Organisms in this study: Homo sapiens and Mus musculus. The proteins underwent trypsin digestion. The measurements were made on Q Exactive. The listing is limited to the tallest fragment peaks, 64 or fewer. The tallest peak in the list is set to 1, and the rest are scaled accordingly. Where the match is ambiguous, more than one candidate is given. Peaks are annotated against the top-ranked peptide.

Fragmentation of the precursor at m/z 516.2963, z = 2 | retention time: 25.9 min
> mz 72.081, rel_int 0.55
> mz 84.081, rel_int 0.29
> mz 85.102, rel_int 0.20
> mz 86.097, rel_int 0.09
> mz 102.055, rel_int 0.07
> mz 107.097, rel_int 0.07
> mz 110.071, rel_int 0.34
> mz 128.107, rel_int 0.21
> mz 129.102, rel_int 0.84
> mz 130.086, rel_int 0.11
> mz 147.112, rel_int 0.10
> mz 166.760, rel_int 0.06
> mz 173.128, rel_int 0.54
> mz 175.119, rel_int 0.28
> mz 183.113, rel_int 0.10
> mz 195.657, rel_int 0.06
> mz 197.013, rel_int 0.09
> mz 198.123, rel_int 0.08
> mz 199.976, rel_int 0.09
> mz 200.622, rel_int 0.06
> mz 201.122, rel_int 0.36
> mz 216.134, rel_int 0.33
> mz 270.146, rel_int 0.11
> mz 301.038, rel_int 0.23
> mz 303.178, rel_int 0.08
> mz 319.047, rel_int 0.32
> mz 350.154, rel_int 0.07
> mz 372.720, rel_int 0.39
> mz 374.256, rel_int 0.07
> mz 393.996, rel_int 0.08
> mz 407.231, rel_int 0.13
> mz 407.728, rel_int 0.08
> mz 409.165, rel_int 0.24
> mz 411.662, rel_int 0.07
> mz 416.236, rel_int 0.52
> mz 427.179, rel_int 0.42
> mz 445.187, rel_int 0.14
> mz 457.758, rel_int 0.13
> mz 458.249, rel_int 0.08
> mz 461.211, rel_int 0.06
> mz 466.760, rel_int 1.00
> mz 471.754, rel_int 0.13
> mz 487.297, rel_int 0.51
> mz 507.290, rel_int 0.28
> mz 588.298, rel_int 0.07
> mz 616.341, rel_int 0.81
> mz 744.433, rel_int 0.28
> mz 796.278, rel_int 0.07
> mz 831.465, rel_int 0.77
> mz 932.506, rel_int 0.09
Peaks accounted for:
mz,ion
72.081,immonium V
84.081,immonium K-NH3
86.097,immonium L/I
102.055,immonium E
173.128,a2
175.119,y1
183.113,b2-H2O
198.123,internal SK-H2O
201.122,b2
216.134,internal SK
270.146,b3-H2O
303.178,y2
372.720,y6++
407.231,y7-H2O++
416.236,y7++
457.758,y8-H2O++
458.249,y8-NH3++
466.760,y8++
487.297,y4
507.290,p-H2O++
744.433,y6
831.465,y7
932.506,y8
Top candidate: VTSKEALQR
Confidence: firm
PTMs: none; Formula: C43H78N14O15; Calculated monoisotopic mass: 1030.5771 Da; Mass error: +0.9 ppm; Bonds covered: 6 of 8; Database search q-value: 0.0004; Stretches of unproven order: K4-E5, A6-L7